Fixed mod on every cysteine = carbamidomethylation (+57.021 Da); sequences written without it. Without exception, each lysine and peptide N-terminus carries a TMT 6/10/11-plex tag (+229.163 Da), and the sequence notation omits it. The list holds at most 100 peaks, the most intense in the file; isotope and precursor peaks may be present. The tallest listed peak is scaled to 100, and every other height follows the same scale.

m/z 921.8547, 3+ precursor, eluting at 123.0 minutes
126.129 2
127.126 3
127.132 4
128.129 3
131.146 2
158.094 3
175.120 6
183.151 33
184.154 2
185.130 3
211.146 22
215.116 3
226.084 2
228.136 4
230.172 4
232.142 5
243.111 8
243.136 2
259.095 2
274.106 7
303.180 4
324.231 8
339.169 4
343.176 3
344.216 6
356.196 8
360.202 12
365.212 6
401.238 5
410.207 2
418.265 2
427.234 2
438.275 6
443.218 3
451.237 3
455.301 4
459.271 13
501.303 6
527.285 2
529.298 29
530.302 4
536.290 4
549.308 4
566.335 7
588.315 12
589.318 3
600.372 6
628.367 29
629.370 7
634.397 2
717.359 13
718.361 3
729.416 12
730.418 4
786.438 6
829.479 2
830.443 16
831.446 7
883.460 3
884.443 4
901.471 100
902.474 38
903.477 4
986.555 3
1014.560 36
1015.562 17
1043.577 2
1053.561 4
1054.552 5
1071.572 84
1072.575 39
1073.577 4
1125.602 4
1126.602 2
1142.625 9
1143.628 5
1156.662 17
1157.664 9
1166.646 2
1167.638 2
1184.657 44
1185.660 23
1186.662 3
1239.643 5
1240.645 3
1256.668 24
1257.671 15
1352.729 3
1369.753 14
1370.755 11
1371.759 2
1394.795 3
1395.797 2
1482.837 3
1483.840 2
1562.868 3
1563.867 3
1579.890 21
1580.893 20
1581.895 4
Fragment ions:
ion	m/z
b7	901.47
b9	1071.57
b10	1184.66
b9+i	1072.58
b7+i	902.47
b8	1014.56
internal-LP-CO	183.15
b4	628.37
b3	529.30
y12	1256.67
b10+i	1185.66
internal-LP	211.15
y15	1579.89
y15+i	1580.89
b8+i	1015.56
a10	1156.66
y8	830.44
y12+i	1257.67
y13	1369.75
y5	459.27
y7	717.36
y4	360.20
b5	729.42
y6	588.32
y13+i	1370.76
y11	1142.63
a10+i	1157.66
internal-LNQ	356.20
internal-NQ	243.11
internal-LPI	324.23
internal-TGD	274.11
internal-PILNQ	566.34
b4+i	629.37
y8+i	831.45
a4	600.37
internal-PILN	438.28
y1	175.12
b1	344.22
a3	501.30
b6	786.44
y11+i	1143.63
y2	232.14
y12-NH3	1239.64
b2	401.24
b9-NH3	1054.55
b3+i	530.30
y11-NH3	1125.60
whole tag	230.17
tag reporter	127.13
b7-NH3	884.44
b5+i	730.42
y15+2i	1581.90
b7+2i	903.48
b9-H2O	1053.56
y3	303.18
b9+2i	1073.58
internal-QV	228.14
tag reporter	127.13
y15-NH3	1562.87
tag reporter	128.13
y1-NH3	158.09
y2-NH3	215.12
y7+i	718.36
y13-NH3	1352.73
y14	1482.84
y12-NH3+i	1240.65
b10+2i	1186.66
a8	986.56
y6+i	589.32
b7-H2O	883.46
b12	1394.80
y15-NH3+i	1563.87
internal-ALEE	443.22
y4-NH3	343.18
internal-IA	185.13
b10-NH3	1167.64
y14+i	1483.84
y11-NH3+i	1126.60
internal-LP-CO+i	184.15
internal-EE	259.10
internal-NQIA	427.23
b10-H2O	1166.65
tag reporter	131.15
a9	1043.58
b12+i	1395.80
tag reporter	126.13
y13+2i	1371.76
internal-LE	243.14
Leading candidate: NGQVTGDLGLPILNQIALEEVGAGR
Match confidence: 95%
Could also be: NGQVTGDLGLPILNQAILEEVGAGR - 5%
Two adjacent residues could be the other way round.
Formula: C117[13C]4H204N33[15N]O39
Matched intensity: 96%
Cleavages seen: 22 of 24
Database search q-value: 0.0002
Protein: Xanthine dehydrogenase (Dhaf_3138, B8G0A0)
Location: 150-174
Taxon: Desulfitobacterium hafniense
Stretches of unproven order: Q15-A17

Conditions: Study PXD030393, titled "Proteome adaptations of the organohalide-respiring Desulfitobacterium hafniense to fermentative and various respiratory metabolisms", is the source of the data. Derived from Desulfitobacterium hafniense DCB-2. Sample conditions: strain: DCB-2; material: cells; extract: OFF-Gel peptide fraction; fraction: 01. The protease used was trypsin. Instrument and fragmentation method: Orbitrap Fusion Lumos, HCD.